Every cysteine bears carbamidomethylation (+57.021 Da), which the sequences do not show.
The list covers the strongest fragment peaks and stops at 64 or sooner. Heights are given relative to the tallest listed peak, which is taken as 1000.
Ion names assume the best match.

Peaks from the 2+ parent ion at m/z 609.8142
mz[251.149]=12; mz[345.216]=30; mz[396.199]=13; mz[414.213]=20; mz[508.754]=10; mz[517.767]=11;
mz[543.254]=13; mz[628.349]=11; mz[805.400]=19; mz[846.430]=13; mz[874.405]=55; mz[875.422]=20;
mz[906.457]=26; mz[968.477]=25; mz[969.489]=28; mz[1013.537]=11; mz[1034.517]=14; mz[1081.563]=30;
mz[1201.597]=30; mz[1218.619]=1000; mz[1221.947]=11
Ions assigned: 1218.619 p | 874.405 b6 | 1081.563 y8 | 345.216 y3 | 969.489 y7 M+1 | 968.477 y7 | 414.213 b3 | 805.400 y6 | 396.199 b3-H2O | 251.149 b2 | 628.349 b4
Putative IDs:
1) HLYK[+86.0368]MDPTK 90%
Elemental formula: C55H87N13O16S
Calculated monoisotopic mass: 1217.6114 Da
Mass error: +2.0 ppm
Explained intensity: 89%
Bonds covered: 5 of 8
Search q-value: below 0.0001
Protein's organism: Mus musculus
Order not shown by the fragments: M5-D6, P7-K9

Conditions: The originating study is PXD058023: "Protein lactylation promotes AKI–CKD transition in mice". organism=Mus musculus. Experimental condition: material: kidney. Protease for the digest: trypsin. The spectra were recorded on timsTOF Pro. Charge deconvolution was applied to those fragments whose charge was readable.